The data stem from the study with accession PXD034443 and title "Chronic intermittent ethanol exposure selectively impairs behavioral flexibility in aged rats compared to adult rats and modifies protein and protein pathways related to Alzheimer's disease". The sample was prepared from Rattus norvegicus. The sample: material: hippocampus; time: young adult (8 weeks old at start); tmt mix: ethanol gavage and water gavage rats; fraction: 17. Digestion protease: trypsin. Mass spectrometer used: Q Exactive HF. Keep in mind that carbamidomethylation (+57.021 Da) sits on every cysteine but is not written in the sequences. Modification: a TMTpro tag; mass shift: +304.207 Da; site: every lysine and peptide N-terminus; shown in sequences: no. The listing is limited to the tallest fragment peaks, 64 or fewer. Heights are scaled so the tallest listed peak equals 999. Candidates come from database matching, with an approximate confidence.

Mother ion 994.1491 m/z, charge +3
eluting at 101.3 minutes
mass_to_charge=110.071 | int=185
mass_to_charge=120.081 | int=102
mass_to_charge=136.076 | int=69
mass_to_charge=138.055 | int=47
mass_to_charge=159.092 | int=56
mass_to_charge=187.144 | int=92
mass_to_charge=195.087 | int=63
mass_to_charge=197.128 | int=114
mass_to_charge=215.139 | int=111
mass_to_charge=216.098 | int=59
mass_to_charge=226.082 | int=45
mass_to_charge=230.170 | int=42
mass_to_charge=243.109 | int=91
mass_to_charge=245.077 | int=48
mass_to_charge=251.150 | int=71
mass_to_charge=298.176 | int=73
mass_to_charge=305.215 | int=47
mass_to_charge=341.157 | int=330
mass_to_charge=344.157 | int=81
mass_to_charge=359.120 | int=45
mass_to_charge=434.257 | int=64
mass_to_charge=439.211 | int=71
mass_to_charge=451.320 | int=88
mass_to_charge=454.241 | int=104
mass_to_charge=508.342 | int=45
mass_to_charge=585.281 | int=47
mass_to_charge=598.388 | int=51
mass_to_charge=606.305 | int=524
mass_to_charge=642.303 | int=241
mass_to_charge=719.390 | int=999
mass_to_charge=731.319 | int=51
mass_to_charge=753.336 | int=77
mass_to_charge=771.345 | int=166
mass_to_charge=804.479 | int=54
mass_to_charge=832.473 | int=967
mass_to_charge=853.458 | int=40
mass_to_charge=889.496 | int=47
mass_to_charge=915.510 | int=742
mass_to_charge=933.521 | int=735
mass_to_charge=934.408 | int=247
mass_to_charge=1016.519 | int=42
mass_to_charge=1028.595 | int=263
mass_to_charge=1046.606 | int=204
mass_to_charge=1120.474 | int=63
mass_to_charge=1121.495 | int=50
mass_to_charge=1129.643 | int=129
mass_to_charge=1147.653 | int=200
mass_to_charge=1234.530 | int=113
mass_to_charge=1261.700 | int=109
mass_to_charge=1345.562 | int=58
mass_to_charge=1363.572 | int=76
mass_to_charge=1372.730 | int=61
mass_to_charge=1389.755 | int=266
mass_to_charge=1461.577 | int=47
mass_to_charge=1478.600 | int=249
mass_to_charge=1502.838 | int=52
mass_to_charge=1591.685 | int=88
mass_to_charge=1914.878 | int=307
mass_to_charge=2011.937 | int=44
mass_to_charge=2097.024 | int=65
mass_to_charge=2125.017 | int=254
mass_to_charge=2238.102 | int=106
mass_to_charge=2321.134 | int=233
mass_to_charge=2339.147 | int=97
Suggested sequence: EGDIITLTNQIDENWYEGMLHGQ
Posterior probability: 65%
Runners-up: EGDLITLTNQIDENWYEGMLHGQ, probability 35%
The sequence fits with Ile and with Leu.
Precursor neutral mass: 2979.425 Da
Peaks accounted for, taking the likeliest candidate: b4 (719.390), b5 (832.473), b6-18 (915.510), b6 (933.521), b3 (606.305), y3 (341.157), b10 (1389.755), b7-18 (1028.595), y12 (1478.600), y8 (934.408), y6 (642.303), b17-18 (2321.134), b7 (1046.606), b8 (1147.653), Imm-H (110.071), y7 (771.345), b8-18 (1129.643), internal IT-18 (197.128), y10 (1234.530), internal IT (215.139), b9 (1261.700), y4 (454.241), b17 (2339.147), internal IT-28 (187.144), internal NQ (243.109), y13 (1591.685), internal TNQ (344.157), y7-18 (753.336), y11 (1363.572), internal GMLH (439.211), internal LH (251.150), Imm-Y (136.076), b1 (434.257), internal HG (195.087), b10-17 (1372.730), internal TN (216.098), y11-18 (1345.562), Imm-W (159.092), a5 (804.479), b11 (1502.838), internal DE (245.077), whole tag (305.215), y5 (585.281), y12-17 (1461.577), internal DEN (359.120)